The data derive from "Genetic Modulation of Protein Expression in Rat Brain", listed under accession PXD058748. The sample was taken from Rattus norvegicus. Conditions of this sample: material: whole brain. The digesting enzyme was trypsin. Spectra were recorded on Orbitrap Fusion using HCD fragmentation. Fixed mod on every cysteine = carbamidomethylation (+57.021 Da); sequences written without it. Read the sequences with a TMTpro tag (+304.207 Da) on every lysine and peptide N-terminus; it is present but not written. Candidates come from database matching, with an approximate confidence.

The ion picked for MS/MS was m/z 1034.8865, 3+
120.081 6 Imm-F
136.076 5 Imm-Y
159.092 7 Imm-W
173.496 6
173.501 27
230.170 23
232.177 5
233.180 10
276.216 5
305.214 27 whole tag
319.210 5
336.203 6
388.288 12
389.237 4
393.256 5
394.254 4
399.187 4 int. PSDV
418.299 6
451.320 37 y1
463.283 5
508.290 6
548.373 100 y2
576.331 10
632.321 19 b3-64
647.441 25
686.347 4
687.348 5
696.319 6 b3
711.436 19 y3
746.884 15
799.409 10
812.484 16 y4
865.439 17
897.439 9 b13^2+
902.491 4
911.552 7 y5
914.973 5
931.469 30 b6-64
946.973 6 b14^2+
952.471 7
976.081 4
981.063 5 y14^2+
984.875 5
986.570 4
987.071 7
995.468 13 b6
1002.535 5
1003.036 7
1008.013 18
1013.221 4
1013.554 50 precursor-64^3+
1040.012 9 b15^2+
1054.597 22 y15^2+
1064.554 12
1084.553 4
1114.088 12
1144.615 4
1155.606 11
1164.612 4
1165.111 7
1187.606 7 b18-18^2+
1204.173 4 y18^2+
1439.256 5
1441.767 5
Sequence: M(ox)EDIADFPVRPSDVWIVTYPK (almost certain)
Monoisotopic mass: 3101.6393 Da
Precursor error: -0.5 ppm
Bonds covered: 11 of 20
From protein: Sulfotransferase 4A1 (Sult4a1, P63047)
Location: 35-55
Protein's organism: Rattus norvegicus
Neutral mass: 3101.638 Da